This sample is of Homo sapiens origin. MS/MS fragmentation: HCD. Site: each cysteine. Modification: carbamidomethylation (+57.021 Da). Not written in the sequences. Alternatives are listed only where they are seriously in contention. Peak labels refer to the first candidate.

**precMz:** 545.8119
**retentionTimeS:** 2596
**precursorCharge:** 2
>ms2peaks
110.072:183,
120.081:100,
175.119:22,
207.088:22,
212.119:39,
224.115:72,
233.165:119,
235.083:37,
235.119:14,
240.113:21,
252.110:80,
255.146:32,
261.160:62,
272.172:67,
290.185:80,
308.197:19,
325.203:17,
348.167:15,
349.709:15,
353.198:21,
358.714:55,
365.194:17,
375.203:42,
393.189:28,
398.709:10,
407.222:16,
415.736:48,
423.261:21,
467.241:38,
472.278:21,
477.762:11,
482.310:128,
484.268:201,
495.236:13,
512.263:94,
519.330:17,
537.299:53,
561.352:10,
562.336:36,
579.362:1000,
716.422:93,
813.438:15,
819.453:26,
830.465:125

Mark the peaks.
110.072 imm(H); 120.081 imm(F); 175.119 y1; 224.115 internal NH-CO; 233.165 a2; 235.119 internal HP; 252.110 internal NH; 255.146 y2-NH3; 261.160 b2; 272.172 y2; 290.185 y5 2+; 308.197 internal PPI; 358.714 y6 2+; 365.194 internal LNH; 375.203 b3; 407.222 y7-NH3 2+; 415.736 y7 2+; 472.278 y8 2+; 482.310 y4; 484.268 a4; 495.236 b4-NH3; 512.263 b4; 537.299 parent-NH3 2+; 562.336 y5-NH3; 579.362 y5; 716.422 y6; 813.438 y7-NH3; 819.453 b7; 830.465 y7

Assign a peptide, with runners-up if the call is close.
FLNHPPIPR
Chance of being right: 0.99

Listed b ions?
b2, b3, b4 and b7.

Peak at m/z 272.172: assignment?
m/z 272.172 is assigned as y2, that is, the last 2 residues (PR), charge 1+.